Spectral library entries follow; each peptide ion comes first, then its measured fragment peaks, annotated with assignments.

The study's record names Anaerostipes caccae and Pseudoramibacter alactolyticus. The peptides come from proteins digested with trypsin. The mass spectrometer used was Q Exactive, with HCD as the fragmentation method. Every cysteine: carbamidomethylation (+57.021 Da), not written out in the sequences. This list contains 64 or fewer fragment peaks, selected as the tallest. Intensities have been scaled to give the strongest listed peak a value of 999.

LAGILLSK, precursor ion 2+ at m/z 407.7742
84.081 = 14 imm. K-NH3
86.097 = 999 imm. L/I
129.102 = 28 y1-H2O
143.118 = 22 internal GI-CO
147.113 = 33 y1
157.134 = 291 a2
171.114 = 32 internal GI
185.129 = 112 b2
216.134 = 23 y2-H2O
227.176 = 20 internal IL
234.145 = 113 y2
242.150 = 68 b3
284.197 = 123 internal GIL
327.238 = 39 a4
347.229 = 84 y3
355.235 = 56 b4
397.283 = 12 internal GILL
440.325 = 15 a5
460.314 = 69 y4
468.317 = 12 b5
573.395 = 15 y5
630.419 = 141 y6
701.456 = 126 y7
Confidence in the match: 0.99

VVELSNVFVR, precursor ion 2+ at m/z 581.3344
84.045 = 69 imm. E-H2O
84.081 = 350
86.097 = 999 imm. L/I
87.056 = 49 imm. N
101.071 = 39
102.055 = 72 imm. E
110.071 = 150
116.071 = 35
120.081 = 270 imm. F
129.102 = 397
129.112 = 34 imm. R
130.086 = 129
136.075 = 136
143.118 = 57
147.113 = 177
157.133 = 37
159.092 = 70
159.113 = 74
169.134 = 33
171.114 = 31
171.149 = 622 a2
173.092 = 39
173.129 = 37 internal LS-CO
175.120 = 155 y1
181.097 = 43
185.092 = 30
185.165 = 67
187.109 = 32
187.144 = 49
197.129 = 68
199.144 = 350 b2
200.140 = 71
201.123 = 108 internal LS
213.160 = 35
215.139 = 89 internal EL-CO
219.149 = 33
228.135 = 81
229.119 = 88 internal VE
233.165 = 159
242.149 = 34
243.134 = 44 internal EL
261.159 = 120
267.115 = 29
295.113 = 42
323.147 = 32
328.187 = 78 b3
391.234 = 65
407.231 = 30
421.254 = 78 y3
446.169 = 31
520.319 = 49 y4
563.254 = 39
602.299 = 54
634.364 = 71 y5
647.337 = 41
704.383 = 31 y6-NH3
721.396 = 270 y6
764.421 = 55
772.415 = 39
834.483 = 248 y7
945.507 = 54 y8-H2O
963.526 = 547 y8
1062.594 = 63 y9
1163.792 = 32
Confidence in the match: 0.99

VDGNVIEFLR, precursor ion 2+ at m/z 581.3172
84.045 = 114 imm. E-H2O
84.081 = 176
86.097 = 999 imm. L/I
87.056 = 81 imm. N
101.071 = 43
102.055 = 99 imm. E
104.053 = 50
110.072 = 84
120.081 = 167 imm. F
129.102 = 278
130.086 = 57
131.081 = 34
136.076 = 168
136.085 = 35
143.119 = 54
147.113 = 72
154.286 = 38
155.081 = 48
157.133 = 96
158.092 = 42 y1-NH3
169.097 = 129
171.113 = 42
172.072 = 107 internal GN
173.129 = 74
175.119 = 296 y1
183.113 = 49
183.149 = 52
186.124 = 46 internal NV-CO
187.108 = 209 a2
188.076 = 41
201.123 = 55
212.104 = 56
214.119 = 39 internal NV
215.103 = 272 b2
217.138 = 59
245.133 = 42
272.125 = 85 b3
287.099 = 136 internal DGN
295.116 = 55
295.154 = 35
323.142 = 57
341.145 = 96
358.173 = 56 a4
368.157 = 59 b4-H2O
369.139 = 70 b4-NH3
386.166 = 188 b4
435.270 = 197 y3
440.214 = 83
457.243 = 37 a5
485.234 = 52 b5
564.315 = 352 y4
565.308 = 58
677.399 = 736 y5
687.376 = 63
688.362 = 42
737.387 = 62
738.578 = 54
776.462 = 332 y6
787.433 = 49
890.500 = 91 y7
947.531 = 419 y8
1045.516 = 48
1062.556 = 385 y9
1073.530 = 63
Confidence in the match: 0.99

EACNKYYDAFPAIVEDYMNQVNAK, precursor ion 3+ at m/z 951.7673
218.150 = 130 y2
227.103 = 170
246.182 = 260
254.186 = 111
282.182 = 396 internal PAI
315.166 = 114 y3-NH3
326.171 = 170
332.193 = 436 y3
353.253 = 104
381.250 = 135 internal PAIV
431.263 = 255 y4
472.278 = 999
558.226 = 171 b9++
559.321 = 163 y5
625.320 = 210 internal PAIVED
631.764 = 133 b10++
673.364 = 499 y6
680.293 = 97 b11++
684.826 = 296
741.359 = 132
748.316 = 146 b6-H2O
766.321 = 144 b6
788.369 = 273
796.393 = 101 y14++
796.890 = 125 y14++ iso1
804.407 = 347 y7
847.454 = 118
869.454 = 126
902.397 = 141
926.478 = 156
942.505 = 169
967.475 = 407 y8
1044.405 = 178 b8
1055.602 = 129
1057.504 = 112
1065.462 = 182 y9-NH3
1082.500 = 635 y9
1097.081 = 115
1097.448 = 100 b9-H2O
1115.443 = 360 b9
1116.462 = 176
1170.627 = 241
1172.516 = 149
1194.525 = 162 y10-NH3
1211.542 = 723 y10
1213.552 = 109
1244.514 = 112 b10-H2O
1245.507 = 152 b10-NH3
1262.516 = 811 b10
1310.605 = 853 y11
1317.685 = 233
1330.732 = 238
1331.714 = 191
1341.643 = 100
1368.644 = 423
1423.671 = 180 y12
1424.696 = 168
1430.759 = 366
1431.806 = 317
1494.717 = 187 y13
1543.701 = 104 b13
1591.795 = 341 y14
1592.775 = 232
1596.740 = 97
Confidence in the match: 0.99